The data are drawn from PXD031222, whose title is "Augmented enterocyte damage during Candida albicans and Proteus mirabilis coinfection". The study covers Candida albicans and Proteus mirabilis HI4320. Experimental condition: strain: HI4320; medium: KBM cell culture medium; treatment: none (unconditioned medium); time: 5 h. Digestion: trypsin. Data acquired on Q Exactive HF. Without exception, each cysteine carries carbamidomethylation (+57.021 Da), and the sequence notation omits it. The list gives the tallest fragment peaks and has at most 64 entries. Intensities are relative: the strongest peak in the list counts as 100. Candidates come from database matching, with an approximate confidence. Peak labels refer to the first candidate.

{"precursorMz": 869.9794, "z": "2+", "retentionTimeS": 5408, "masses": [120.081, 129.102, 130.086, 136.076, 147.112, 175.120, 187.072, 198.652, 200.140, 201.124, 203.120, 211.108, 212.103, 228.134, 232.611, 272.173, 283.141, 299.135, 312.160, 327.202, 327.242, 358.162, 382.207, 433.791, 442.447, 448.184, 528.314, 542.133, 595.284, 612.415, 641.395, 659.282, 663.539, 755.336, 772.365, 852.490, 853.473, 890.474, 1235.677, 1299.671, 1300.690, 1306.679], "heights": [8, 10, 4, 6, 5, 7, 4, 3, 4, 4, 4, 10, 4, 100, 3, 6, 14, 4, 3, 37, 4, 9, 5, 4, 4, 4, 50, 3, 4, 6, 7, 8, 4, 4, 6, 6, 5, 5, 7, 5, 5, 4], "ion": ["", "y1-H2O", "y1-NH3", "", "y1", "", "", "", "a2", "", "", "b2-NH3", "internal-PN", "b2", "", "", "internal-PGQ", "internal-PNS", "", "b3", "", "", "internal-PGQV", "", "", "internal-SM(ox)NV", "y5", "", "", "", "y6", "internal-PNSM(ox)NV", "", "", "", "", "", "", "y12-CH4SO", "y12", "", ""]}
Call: LNVIPNSM(ox)NVIPGQVK [0.90]
Elemental formula: C76H131N21O23S | Explained intensity: 69% | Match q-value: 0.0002 | Protein's organism: Proteus mirabilis | Residues whose order the peaks leave open: L1-N2, P5-V10, P12-V15